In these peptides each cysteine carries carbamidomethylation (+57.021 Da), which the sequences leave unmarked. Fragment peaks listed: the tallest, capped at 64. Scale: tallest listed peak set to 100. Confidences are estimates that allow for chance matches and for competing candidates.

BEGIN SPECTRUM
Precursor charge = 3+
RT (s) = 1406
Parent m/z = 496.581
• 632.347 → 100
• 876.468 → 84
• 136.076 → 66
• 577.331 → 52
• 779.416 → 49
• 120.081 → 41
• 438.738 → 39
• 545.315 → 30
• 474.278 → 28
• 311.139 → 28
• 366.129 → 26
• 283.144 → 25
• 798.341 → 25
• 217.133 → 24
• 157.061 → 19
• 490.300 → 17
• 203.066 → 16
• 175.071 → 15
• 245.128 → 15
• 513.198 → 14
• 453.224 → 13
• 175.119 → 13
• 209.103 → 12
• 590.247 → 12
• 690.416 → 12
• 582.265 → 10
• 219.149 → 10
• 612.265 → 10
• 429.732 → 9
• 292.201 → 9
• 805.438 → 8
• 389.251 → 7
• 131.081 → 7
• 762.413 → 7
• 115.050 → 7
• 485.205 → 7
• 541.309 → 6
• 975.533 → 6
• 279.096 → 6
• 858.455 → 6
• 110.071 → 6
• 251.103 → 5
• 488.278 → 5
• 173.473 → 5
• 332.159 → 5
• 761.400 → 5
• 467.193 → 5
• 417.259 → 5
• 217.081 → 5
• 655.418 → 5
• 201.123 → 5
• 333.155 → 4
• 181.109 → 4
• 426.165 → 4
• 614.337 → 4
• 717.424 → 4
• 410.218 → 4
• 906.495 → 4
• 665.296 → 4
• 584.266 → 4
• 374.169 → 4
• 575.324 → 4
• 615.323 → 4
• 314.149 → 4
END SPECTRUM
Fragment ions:
175.119,y1 +R
417.259,y2 +K[+114.0429]
474.278,y3 +G
545.315,y4 +A
632.347,y5 +S
779.416,y6 +F
876.468,y7 +P
438.738,y7++
975.533,y8 +V
203.066,b2 +SD
366.129,b3 +Y
513.198,b4 +F
612.265,b5 +V
614.337,y5-H2O
615.323,y5-NH3
761.400,y6-H2O
858.455,y7-H2O
429.732,y7-H2O++
175.071,a2
485.205,a4
217.133,int PF-CO
245.128,int PF
251.103,int DY-CO
279.096,int DY
283.144,int YF-CO
311.139,int YF
314.149,int PFS-H2O
332.159,int PFS
426.165,int DYF
120.081,immonium F
136.076,immonium Y
Peptide candidates:
- SDYFVPFSAGK[+114.0429]R (high, 99%)
PTMs: a diglycine remnant of ubiquitin on K11

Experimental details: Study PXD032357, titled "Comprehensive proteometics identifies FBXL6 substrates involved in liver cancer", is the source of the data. Sample origin: Mus musculus. Sample details: material: liver tissue; health: tumour-adjacent tissue. The digestion used trypsin. Acquisition: HCD on Orbitrap Fusion.